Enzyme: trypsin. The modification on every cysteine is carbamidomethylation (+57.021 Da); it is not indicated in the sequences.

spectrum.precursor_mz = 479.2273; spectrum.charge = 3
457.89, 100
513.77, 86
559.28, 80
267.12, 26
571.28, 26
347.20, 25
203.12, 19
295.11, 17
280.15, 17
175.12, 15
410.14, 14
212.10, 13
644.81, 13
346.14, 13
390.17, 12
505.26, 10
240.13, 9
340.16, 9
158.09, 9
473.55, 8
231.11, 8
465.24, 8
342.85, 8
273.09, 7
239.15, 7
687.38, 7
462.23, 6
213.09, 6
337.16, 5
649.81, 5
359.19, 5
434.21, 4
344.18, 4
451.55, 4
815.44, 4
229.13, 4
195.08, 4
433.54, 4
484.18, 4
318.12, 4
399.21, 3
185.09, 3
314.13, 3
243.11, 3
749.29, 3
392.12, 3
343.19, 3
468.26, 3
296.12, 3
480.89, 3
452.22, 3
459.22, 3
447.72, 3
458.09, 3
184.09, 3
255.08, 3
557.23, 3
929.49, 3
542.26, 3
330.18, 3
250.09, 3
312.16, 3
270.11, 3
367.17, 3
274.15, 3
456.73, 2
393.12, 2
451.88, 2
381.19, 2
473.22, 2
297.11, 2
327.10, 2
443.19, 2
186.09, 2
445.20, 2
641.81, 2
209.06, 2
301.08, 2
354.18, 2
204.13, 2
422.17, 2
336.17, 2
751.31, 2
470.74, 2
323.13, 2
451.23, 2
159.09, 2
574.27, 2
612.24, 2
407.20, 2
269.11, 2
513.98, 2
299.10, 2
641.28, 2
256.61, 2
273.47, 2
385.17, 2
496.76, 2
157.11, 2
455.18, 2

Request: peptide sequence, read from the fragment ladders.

With m/z 479.2273 and charge 3+, the precursor has a neutral mass of 1434.660 Da.

y ions: C-terminus first, starting mass water plus a proton (19.018):
y1 175.12: +156.10 = R
y3 347.20: +172.08 = a mass that would fit A + T
y4 462.23: +115.03 = D
y5 559.28: +97.05 = P
y6 687.38: +128.10 = K
y7 815.44: +128.06 = Q
y8 929.49: +114.05 = N
Beyond the last y ion, up to the whole peptide (MH+): 506.18 = an unresolved gap

The b-ion series, read from the N-terminus, with a start of 1.007 (one proton):
b2 295.11: +294.10 = a mass that would fit F + M(+15.99), or M + Y
b3 410.14: +115.03 = D
b(n) 749.29: +339.15 = an unresolved gap

b 410.14 plus y 929.49 differs from the neutral mass plus two protons by 97.04 = P

That gives [294.10 Da]DPNQKPD[172.08 Da]R; these steps do not settle the rest.

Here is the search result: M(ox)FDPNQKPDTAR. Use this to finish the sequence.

- M(ox)F: calculated 294.104, observed 294.10
- TA: calculated 172.085, observed 172.08
Calculated mass 1434.656 Da; observed 1434.660 Da.

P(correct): 99%
Ions assigned:
y1: 175.12
y3: 347.20
y4: 462.23
y5: 559.28
y5²⁺: 280.15
y6: 687.38
y7: 815.44
y8: 929.49
y8²⁺: 465.24
y9²⁺: 513.77
y9³⁺: 342.85
y10²⁺: 571.28
y10³⁺: 381.19
y11²⁺: 644.81
b2: 295.11
b3: 410.14
b6: 749.29
y1-H2O: 157.11
y1-NH3: 158.09
y2-NH3: 229.13
y3-NH3: 330.18
y4-NH3: 445.20
y5-NH3: 542.26
y7-H2O²⁺: 399.21
y8-NH3²⁺: 456.73
y9-NH3²⁺: 505.26
b2-CH4SO: 231.11
b3-CH4SO: 346.14
b3-H2O: 392.12
b4-CH4SO: 443.19
b5-CH4SO: 557.23
a2: 267.12
precursor-CH4SO³⁺: 457.89
precursor-H2O³⁺: 473.22
precursor-NH3³⁺: 473.55
int. PN: 212.10
int. NQ: 243.11
int. PDT: 314.13
int. PNQ: 340.16
int. PNQK: 468.26